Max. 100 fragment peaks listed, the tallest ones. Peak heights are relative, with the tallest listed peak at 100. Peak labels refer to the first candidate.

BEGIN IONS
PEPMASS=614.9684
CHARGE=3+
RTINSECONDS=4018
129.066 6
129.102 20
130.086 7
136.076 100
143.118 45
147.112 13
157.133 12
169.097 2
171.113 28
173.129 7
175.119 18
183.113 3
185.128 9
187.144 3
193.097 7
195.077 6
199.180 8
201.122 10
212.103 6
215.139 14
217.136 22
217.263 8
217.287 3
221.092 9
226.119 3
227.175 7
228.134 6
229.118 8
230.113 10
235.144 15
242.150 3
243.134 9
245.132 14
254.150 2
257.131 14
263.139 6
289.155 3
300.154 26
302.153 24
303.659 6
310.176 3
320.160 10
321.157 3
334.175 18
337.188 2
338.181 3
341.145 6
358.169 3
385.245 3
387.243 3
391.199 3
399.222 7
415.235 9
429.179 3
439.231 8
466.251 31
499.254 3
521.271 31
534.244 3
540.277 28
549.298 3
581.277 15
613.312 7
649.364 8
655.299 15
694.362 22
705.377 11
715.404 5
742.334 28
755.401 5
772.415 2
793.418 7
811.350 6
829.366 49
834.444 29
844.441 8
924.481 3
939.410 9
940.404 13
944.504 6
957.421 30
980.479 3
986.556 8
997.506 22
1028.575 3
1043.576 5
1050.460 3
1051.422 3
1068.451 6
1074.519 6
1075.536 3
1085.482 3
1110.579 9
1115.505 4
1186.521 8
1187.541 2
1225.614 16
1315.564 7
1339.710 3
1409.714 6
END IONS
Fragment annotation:
ion	m/z
y1 +R	175.12
y2 +Y	338.18
y3 +T	439.23
y4 +T	540.28
y5 +D	655.30
y6 +S	742.33
y7 +S	829.37
y8 +Q	957.42
y9 +Q	1085.48
y10 +T	1186.52
y11 +E	1315.56
b2 +GI	171.11
b3 +M	302.15
b4 +I	415.24
y2-NH3	321.16
y7-H2O	811.35
y8-H2O	939.41
y8-NH3	940.40
y9-NH3	1068.45
y9-H2O++	534.24
b9-NH3	997.51
a2	143.12
a4	387.24
internal IL-CO	199.18
internal TQ-H2O	212.10
internal LE-CO	215.14
internal IM-CO	217.14
internal IL	227.18
internal TQ	230.11
internal LE	243.13
internal IM	245.13
internal TQQ	358.17
immonium Y	136.08
Proposed peptide: GIMILETQQSSDTTYR (0.99)
Calculated mass: 1841.8829 Da; Precursor error: +0.2 ppm; Matched intensity: 51%; Bonds covered: 14 of 15; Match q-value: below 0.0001; Protein: Mannose-6-phosphate isomerase (pmi, Q59935); Protein's organism: Streptococcus mutans; Precursor neutral mass: 1841.883 Da; Order not shown by the fragments: G1-I2
Probably mixed in: LGYVALDLYGQKPNYK/3 at m/z 614.66, with y1 147.11, y2 310.18, b3 334.18, y4 521.27, y5 649.36, y7 834.44, y10 1225.61

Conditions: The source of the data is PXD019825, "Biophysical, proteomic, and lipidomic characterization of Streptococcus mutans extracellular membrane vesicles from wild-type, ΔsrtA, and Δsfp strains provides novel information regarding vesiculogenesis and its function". The analysed material came from Streptococcus mutans serotype C. Conditions of this sample: material: cytoplasmic membrane; medium: Terleckyj defined medium; genotype: wild type. Proteins were proteolysed with trypsin. MS used: Q Exactive HF.